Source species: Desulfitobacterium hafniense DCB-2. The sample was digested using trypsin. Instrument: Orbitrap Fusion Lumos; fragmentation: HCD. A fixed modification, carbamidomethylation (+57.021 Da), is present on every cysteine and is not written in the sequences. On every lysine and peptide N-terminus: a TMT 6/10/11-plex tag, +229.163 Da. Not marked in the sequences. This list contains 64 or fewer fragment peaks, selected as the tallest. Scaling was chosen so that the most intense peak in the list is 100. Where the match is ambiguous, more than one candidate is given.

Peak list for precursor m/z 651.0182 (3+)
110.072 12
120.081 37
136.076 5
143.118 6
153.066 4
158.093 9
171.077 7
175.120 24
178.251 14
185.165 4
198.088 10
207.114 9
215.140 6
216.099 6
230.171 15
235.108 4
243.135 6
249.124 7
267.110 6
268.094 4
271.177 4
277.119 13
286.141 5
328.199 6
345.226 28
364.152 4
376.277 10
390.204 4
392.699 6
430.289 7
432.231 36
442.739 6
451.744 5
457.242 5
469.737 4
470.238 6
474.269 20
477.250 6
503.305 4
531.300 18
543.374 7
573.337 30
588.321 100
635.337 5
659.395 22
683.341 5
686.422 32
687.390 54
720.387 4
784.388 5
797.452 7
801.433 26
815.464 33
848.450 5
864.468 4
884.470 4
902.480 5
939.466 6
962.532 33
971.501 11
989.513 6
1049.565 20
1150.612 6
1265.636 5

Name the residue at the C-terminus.
That is arginine (R).

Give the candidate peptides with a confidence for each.
#1 SDVGVNTSFELVEGLR - near certain

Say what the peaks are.
F immonium	120.081
y1-NH3	158.093
y1	175.120
int NT-H2O	198.088
int SF-CO	207.114
int EL-CO	215.140
int NT	216.099
intact tag	230.171
int SF	235.108
int EL	243.135
int FE-CO	249.124
y2-NH3	271.177
int FE	277.119
int VEG	286.141
y3-NH3	328.199
y3	345.226
int SFE	364.152
int FEL	390.204
b2	432.231
y4-NH3	457.242
y4	474.269
a3	503.305
b3	531.300
y5	573.337
b4	588.321
a5	659.395
y6	686.422
b5	687.390
y7-H2O	797.452
b6	801.433
y7	815.464
b7-H2O	884.470
b7	902.480
y8	962.532
b8-H2O	971.501
b8	989.513
y9	1049.565
y10	1150.612
b10	1265.636

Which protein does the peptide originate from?
Signal recognition particle receptor FtsY (ftsY, B8FRM3), residues 55 to 70.

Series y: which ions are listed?
y1, y3, y4, y5, y6, y7, y8, y9 and y10.

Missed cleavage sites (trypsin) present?
There are none.